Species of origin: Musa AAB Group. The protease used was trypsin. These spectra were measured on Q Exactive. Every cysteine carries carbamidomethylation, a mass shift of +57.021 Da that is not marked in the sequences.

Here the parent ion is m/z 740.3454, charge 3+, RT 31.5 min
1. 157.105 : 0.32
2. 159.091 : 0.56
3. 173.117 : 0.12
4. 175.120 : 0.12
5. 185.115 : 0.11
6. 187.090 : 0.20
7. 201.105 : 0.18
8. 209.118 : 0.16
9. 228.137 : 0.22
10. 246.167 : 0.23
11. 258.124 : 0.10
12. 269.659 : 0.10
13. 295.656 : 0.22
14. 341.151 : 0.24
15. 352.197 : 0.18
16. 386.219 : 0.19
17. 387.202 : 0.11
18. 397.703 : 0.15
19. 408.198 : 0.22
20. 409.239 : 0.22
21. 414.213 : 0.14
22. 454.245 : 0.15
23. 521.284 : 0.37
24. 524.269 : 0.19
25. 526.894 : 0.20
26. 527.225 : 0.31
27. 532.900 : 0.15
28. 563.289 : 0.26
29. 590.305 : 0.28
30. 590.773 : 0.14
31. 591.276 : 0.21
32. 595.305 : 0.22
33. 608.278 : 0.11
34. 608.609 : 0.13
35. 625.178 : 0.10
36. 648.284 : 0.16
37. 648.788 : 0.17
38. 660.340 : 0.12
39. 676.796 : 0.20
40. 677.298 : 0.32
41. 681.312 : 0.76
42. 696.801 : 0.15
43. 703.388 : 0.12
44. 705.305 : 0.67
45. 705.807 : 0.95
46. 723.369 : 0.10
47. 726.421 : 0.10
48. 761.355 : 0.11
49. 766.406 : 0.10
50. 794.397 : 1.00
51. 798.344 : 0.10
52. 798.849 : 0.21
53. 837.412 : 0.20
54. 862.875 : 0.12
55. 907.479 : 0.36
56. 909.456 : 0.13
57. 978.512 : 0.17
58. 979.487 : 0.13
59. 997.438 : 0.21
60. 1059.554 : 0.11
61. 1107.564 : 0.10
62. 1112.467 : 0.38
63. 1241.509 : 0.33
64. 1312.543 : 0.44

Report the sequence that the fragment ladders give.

The 3+ precursor ion, m/z 740.3454, has neutral mass 2218.014 Da.

With water plus a proton (19.018) as the starting point, the y ladder from the C-terminus reads:
y(n) 409.239: +390.221 = unidentified residues
y(n) 524.269: +115.030 = D
y(n) 595.305: +71.036 = A
y(n) 723.369: +128.064 = Q
y(n) 837.412: +114.043 = N
y(n) 997.438: +160.026 = C(+57.02)
y(n) 1112.467: +115.029 = D
y(n) 1241.509: +129.042 = E
y(n) 1312.543: +71.034 = A
Step from the final y ion to the whole peptide (MH+): 906.48 = unidentified residues

Here is the b series, read from the N-terminus and starting from a proton (1.007):
b(n) 408.198: +407.191 = unidentified residues
b(n) 521.284: +113.086 = L/I
b(n) 681.312: +160.028 = C(+57.02)
b(n) 794.397: +113.085 = L/I
b(n) 907.479: +113.082 = L/I
b(n) 978.512: +71.033 = A
b(n) 1107.564: +129.052 = E

Result: <407.191>LCLLAEDCNQAD<390.221>, incomplete where a mass is shown. L = Leu or Ile.

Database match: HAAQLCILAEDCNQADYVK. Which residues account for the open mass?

HAAQ weighs 407.192, for the gap of 407.191.
YVK weighs 390.227, for the gap of 390.221.
Its calculated mass is 2218.015 Da, and the precursor gives 2218.014.

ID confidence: almost certain
Peak annotations:
387.20  int LCI
397.70  b7 2+
408.20  b4
409.24  y3
454.25  b8 2+
521.28  b5
524.27  y4
595.31  y5
681.31  b6
723.37  y6
761.36  y13-NH3 2+
766.41  a7
794.40  b7
837.41  y7
907.48  b8
978.51  b9
997.44  y8
1107.56  b10
1112.47  y9
1241.51  y10
1312.54  y11